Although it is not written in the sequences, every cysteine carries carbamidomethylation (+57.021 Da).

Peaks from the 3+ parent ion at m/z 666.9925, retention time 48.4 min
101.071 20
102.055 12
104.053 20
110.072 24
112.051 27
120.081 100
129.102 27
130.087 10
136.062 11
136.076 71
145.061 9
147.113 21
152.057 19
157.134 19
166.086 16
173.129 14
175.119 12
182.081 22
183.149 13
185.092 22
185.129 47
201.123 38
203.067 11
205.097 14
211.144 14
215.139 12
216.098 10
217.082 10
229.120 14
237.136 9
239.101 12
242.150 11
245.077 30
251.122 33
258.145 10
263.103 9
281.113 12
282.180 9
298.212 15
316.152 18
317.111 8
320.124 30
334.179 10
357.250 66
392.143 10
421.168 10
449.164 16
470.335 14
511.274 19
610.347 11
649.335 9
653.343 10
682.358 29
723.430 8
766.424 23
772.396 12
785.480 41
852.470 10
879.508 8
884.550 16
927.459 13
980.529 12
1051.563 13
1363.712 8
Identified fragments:
101.071 → Q immonium
102.055 → E immonium
104.053 → M immonium
110.072 → H immonium
120.081 → F immonium
175.119 → y1
251.122 → a2
392.143 → int(FDE)
511.274 → y4
610.347 → y5
682.358 → y12^2
723.430 → y6
852.470 → y7
980.529 → y8
1051.563 → y9
1363.712 → y12
Candidates, best first: {"MFDELPSQAQELVAQHR": "confident"}
Modifications: none
Bond coverage: 8 of 16
Protein: Small ribosomal subunit protein mS35 (RSM24, Q03976)
Position in protein: 133-149
Measured neutral mass: 1997.956 Da
Residues the ladder does not order: M1-L5, P6-Q8, A14-H16

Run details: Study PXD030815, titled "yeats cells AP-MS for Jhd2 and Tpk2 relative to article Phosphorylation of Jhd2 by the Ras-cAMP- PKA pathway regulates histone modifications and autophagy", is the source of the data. Source species: Saccharomyces cerevisiae. Sample conditions: material: affinity-purified protein complexes from cell lysate; medium: YPD rich medium; time: grown to OD600 1.0; extract: anti-FLAG or IgG bead affinity purification, on-bead trypsin digest. Protease for the digest: trypsin. Run on Q Exactive HF, fragmented with HCD.